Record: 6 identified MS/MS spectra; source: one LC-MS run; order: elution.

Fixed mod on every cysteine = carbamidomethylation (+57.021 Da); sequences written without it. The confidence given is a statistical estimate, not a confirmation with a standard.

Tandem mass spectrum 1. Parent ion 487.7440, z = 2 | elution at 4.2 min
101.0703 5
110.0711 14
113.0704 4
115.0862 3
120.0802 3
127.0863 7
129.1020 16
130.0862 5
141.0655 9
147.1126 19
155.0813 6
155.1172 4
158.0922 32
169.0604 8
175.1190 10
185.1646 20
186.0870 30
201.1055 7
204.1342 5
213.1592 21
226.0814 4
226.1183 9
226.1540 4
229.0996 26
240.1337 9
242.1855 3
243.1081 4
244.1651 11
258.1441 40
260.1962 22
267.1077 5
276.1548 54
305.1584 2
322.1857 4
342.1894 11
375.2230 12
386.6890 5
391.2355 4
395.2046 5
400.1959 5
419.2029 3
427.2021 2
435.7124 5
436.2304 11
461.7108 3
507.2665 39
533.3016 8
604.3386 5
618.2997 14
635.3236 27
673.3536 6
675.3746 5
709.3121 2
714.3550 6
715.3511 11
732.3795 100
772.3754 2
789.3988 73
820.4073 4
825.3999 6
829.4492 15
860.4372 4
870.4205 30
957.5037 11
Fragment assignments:
* 175.12 = y1
* 322.19 = y2
* 436.23 = y3
* 507.27 = y4
* 635.32 = y5
* 732.38 = y6
* 789.40 = y7
* 395.20 = y7²⁺
* 860.44 = y8
* 186.09 = b2
* 243.11 = b3
* 305.16 = y2-NH3
* 419.20 = y3-NH3
* 618.30 = y5-NH3
* 715.35 = y6-NH3
* 772.38 = y7-NH3
* 386.69 = y7-NH3²⁺
* 169.06 = b2-NH3
* 226.08 = b3-NH3
* 158.09 = a2
* 127.09 = GP-CO internal
* 155.08 = GP internal
* 226.12 = PQ internal
* 101.07 = imm(Q)
* 120.08 = imm(F)
Top hit: NAGPQANFR [99%]
Modifications: none
Monoisotopic mass: 973.4730 Da
Precursor mass error: +0.5 ppm
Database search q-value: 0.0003
Residues the ladder does not order: none

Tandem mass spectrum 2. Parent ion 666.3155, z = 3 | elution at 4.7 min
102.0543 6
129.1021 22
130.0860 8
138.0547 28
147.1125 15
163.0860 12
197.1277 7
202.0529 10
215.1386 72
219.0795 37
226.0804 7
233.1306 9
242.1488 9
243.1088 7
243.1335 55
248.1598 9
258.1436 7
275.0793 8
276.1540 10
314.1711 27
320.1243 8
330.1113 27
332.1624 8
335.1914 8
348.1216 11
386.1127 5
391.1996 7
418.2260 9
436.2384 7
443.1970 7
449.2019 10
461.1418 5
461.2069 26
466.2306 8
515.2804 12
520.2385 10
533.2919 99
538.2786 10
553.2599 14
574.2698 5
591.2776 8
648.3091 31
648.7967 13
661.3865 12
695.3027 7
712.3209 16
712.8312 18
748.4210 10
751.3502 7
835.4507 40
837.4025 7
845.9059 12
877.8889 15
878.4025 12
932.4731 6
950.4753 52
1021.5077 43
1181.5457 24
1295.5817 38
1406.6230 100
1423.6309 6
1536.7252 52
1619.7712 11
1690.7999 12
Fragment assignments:
* 147.11 = y1
* 248.16 = y2
* 335.19 = y3
* 436.24 = y4
* 533.29 = y5
* 661.39 = y6
* 748.42 = y7
* 835.45 = y8
* 418.23 = y8²⁺
* 950.48 = y9
* 1021.51 = y10
* 1181.55 = y11
* 591.28 = y11²⁺
* 1295.58 = y12
* 1423.63 = y13
* 712.32 = y13²⁺
* 1536.73 = y14
* 243.13 = b2
* 314.17 = b3
* 461.21 = b4
* 129.10 = y1-H2O
* 130.09 = y1-NH3
* 515.28 = y5-H2O
* 258.14 = y5-H2O²⁺
* 932.47 = y9-H2O
* 1406.62 = y13-NH3
* 1619.77 = y15-CH4SO
* 1690.80 = y16-CH4SO
* 443.20 = b4-H2O
* 215.14 = a2
* 219.08 = AM(ox) internal
* 242.15 = IQ internal
* 243.11 = QN internal
* 275.08 = NC internal
* 330.11 = EAM(ox)-H2O internal
* 332.16 = AM(ox)I internal
* 348.12 = EAM(ox) internal
* 461.14 = NCAD internal
* 102.05 = imm(E)
Top hit: LEAM(ox)IQNCADSSKPTSTK [99%]
Modifications: oxidation on M4
Monoisotopic mass: 1995.9241 Da
Precursor mass error: +0.3 ppm
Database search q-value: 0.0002
Residues the ladder does not order: L1-E2

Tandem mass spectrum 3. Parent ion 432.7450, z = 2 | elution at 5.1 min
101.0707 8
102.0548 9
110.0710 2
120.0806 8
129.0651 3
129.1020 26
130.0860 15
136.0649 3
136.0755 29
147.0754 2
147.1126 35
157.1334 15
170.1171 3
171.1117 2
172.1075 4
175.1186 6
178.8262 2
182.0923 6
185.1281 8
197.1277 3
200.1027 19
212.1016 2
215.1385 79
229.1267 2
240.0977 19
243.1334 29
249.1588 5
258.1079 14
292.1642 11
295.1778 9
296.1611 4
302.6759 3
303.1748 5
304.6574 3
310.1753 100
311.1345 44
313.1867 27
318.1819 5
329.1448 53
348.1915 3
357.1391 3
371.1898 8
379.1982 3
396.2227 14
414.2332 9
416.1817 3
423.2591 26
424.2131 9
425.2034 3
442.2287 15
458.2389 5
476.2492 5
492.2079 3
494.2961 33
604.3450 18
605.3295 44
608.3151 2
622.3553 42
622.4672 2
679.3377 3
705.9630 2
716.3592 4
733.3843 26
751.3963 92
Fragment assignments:
* 147.11 = y1
* 310.18 = y2
* 423.26 = y3
* 494.30 = y4
* 622.36 = y5
* 751.40 = y6
* 243.13 = b2
* 371.19 = b3
* 442.23 = b4
* 129.10 = y1-H2O
* 130.09 = y1-NH3
* 292.16 = y2-H2O
* 605.33 = y5-NH3
* 733.38 = y6-H2O
* 425.20 = b4-NH3
* 215.14 = a2
* 414.23 = a4
* 157.13 = AI-CO internal
* 172.11 = QA-CO internal
* 185.13 = AI internal
* 200.10 = QA internal
* 240.10 = EQ-H2O internal
* 258.11 = EQ internal
* 311.13 = EQA-H2O internal
* 313.19 = QAI internal
* 329.14 = EQA internal
* 348.19 = AIY internal
* 476.25 = QAIY internal
* 101.07 = imm(Q)
* 102.05 = imm(E)
* 136.08 = imm(Y)
Top hit: IEQAIYK [99%]
Modifications: none
Monoisotopic mass: 863.4753 Da
Precursor mass error: +0.2 ppm
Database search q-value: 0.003
Residues the ladder does not order: none

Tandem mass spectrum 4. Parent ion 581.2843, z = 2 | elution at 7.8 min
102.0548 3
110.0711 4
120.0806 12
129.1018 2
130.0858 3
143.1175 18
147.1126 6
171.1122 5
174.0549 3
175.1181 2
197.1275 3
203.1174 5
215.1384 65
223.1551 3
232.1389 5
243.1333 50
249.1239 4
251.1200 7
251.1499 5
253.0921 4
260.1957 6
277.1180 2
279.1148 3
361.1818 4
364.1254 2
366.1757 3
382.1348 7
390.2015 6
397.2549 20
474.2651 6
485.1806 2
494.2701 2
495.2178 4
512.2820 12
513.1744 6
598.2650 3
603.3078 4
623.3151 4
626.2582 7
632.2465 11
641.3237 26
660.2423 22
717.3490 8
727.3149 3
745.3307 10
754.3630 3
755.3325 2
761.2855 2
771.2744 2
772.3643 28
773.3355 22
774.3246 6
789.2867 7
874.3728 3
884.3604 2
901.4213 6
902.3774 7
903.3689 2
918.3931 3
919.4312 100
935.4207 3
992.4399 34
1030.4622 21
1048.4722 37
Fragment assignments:
* 147.11 = y1
* 260.20 = y2
* 397.25 = y3
* 512.28 = y4
* 641.32 = y5
* 772.36 = y6
* 919.43 = y7
* 1048.47 = y8
* 243.13 = b2
* 390.20 = b3
* 902.38 = b7
* 129.10 = y1-H2O
* 130.09 = y1-NH3
* 494.27 = y4-H2O
* 623.32 = y5-H2O
* 755.33 = y6-NH3
* 901.42 = y7-H2O
* 1030.46 = y8-H2O
* 884.36 = b7-H2O
* 215.14 = a2
* 874.37 = a7
* 223.16 = HI-CO internal
* 249.12 = EF-CO internal
* 251.12 = FM-CO internal
* 251.15 = HI internal
* 253.09 = DH internal
* 277.12 = EF internal
* 279.11 = FM internal
* 364.13 = EDH-H2O internal
* 366.18 = DHI internal
* 382.13 = EDH internal
* 495.22 = EDHI internal
* 513.17 = MEDH internal
* 102.05 = imm(E)
* 110.07 = imm(H)
* 120.08 = imm(F)
Top hit: IEFMEDHIK [99%]
Modifications: none
Monoisotopic mass: 1160.5536 Da
Precursor mass error: +0.4 ppm
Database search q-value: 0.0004
Residues the ladder does not order: none

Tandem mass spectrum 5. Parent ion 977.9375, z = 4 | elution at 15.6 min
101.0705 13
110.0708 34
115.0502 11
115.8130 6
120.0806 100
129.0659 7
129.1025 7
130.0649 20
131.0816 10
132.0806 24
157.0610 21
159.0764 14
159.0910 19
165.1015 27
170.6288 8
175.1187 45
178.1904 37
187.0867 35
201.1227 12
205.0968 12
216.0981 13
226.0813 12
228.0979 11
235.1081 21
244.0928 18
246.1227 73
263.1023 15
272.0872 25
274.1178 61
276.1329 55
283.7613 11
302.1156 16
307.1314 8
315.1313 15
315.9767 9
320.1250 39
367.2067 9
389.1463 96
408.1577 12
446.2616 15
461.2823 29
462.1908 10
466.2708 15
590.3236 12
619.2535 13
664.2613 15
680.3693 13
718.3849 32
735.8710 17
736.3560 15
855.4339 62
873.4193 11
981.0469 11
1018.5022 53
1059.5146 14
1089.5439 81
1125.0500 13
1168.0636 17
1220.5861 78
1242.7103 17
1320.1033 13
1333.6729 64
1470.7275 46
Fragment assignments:
* 175.12 = y1
* 461.28 = y4
* 590.32 = y5
* 718.38 = y6
* 855.43 = y7
* 1018.50 = y8
* 1089.54 = y9
* 1220.59 = y10
* 1333.67 = y11
* 1470.73 = y12
* 735.87 = y12²⁺
* 873.42 = y14²⁺
* 1168.06 = y19²⁺
* 274.12 = b2
* 389.15 = b3
* 664.26 = b6
* 246.12 = a2
* 129.07 = GA internal
* 131.08 = SA-CO internal
* 159.08 = SA internal
* 205.10 = FG internal
* 216.10 = QS internal
* 235.11 = AY internal
* 263.10 = DF internal
* 276.13 = FQ internal
* 302.12 = WD internal
* 320.13 = DFG internal
* 101.07 = imm(Q)
* 110.07 = imm(H)
* 120.08 = imm(F)
* 159.09 = imm(W)
Top hit: SWDFGAFQSSSATDSSMEEIFQHLMAYHQEASKR [90%]
Modifications: none
Monoisotopic mass: 3907.7206 Da
Precursor mass error: +0.1 ppm
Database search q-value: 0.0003
Residues the ladder does not order: S1-W2, F4-A6, F7-S15, S16-I20, F21-Q22, A31-K33

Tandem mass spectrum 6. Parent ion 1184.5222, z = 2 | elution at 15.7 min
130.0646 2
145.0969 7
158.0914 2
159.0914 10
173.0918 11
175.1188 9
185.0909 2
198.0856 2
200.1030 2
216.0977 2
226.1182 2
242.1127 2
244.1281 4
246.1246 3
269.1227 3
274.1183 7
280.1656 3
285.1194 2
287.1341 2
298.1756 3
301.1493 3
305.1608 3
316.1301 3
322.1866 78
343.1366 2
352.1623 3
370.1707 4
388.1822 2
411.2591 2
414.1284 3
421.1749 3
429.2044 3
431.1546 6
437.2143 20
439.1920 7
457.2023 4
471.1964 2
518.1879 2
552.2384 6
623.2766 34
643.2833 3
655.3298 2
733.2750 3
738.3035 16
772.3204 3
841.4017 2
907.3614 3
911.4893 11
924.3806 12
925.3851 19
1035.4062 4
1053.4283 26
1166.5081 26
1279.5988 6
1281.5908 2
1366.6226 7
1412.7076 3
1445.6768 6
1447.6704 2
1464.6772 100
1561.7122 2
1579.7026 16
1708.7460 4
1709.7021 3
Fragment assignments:
* 175.12 = y1
* 322.19 = y2
* 437.21 = y3
* 552.24 = y4
* 623.28 = y5
* 738.30 = y6
* 924.38 = y7
* 1053.43 = y8
* 1166.51 = y9
* 1279.60 = y10
* 1366.62 = y11
* 173.09 = b2
* 244.13 = b3
* 301.15 = b4
* 388.18 = b5
* 158.09 = y1-NH3
* 305.16 = y2-NH3
* 907.36 = y7-NH3
* 1035.41 = y8-H2O
* 1445.68 = y12-H2O
* 226.12 = b3-H2O
* 370.17 = b5-H2O
* 457.20 = b6-H2O
* 643.28 = b7-H2O
* 772.32 = b8-H2O
* 145.10 = a2
* 185.09 = PS internal
* 198.09 = AGS-H2O internal
* 200.10 = AAG internal
* 216.10 = AGS internal
* 246.12 = SW-CO internal
* 274.12 = SW internal
* 280.17 = PSL-H2O internal
* 287.13 = AAGS internal
* 298.18 = PSL internal
* 316.13 = WE internal
* 411.26 = PSLL internal
* 431.15 = WED internal
* 518.19 = SWED internal
* 159.09 = imm(W)
Top hit: TAAGSSWEDPSLLEWDADDFR [99%]
Modifications: none
Monoisotopic mass: 2367.0291 Da
Precursor mass error: +0.3 ppm
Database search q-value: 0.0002
Residues the ladder does not order: T1-A2, S6-P10

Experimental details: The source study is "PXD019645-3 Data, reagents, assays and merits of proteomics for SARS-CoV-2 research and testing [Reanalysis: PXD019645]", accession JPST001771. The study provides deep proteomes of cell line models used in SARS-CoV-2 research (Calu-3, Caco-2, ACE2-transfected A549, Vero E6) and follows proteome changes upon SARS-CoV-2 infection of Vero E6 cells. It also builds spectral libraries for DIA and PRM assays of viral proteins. Digestion of the proteins employed trypsin. Instrument = Orbitrap Fusion Lumos.